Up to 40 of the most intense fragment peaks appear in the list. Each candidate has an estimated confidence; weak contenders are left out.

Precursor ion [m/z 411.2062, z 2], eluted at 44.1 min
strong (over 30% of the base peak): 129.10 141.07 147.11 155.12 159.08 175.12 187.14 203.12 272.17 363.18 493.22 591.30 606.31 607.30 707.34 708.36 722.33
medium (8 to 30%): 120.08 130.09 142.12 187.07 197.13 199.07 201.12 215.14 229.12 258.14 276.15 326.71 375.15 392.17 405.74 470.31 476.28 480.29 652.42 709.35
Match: VMDLSEK
Match confidence: high
Lower-ranked matches: none
Modifications: none
Elemental formula: C34H60N8O13S
Mass error: -2.7 ppm
Share of listed intensity explained: 29%
Cleavages seen: 6 of 6
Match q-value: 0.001
From protein: Titin (Ttn, A0A8I5ZUN3)
Order taken from the database: none
Fragment assignments: 129.10: y1-H2O, 130.09: y1-NH3, 147.11: y1, 203.12: a2, 258.14: y2-H2O, 276.15: y2, 363.18: y3, 476.28: y4, 591.30: y5, 722.33: y6

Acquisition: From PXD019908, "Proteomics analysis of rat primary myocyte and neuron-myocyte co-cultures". Source species: Rattus norvegicus. The enzyme used for digestion was trypsin. Analysis was carried out on Q Exactive.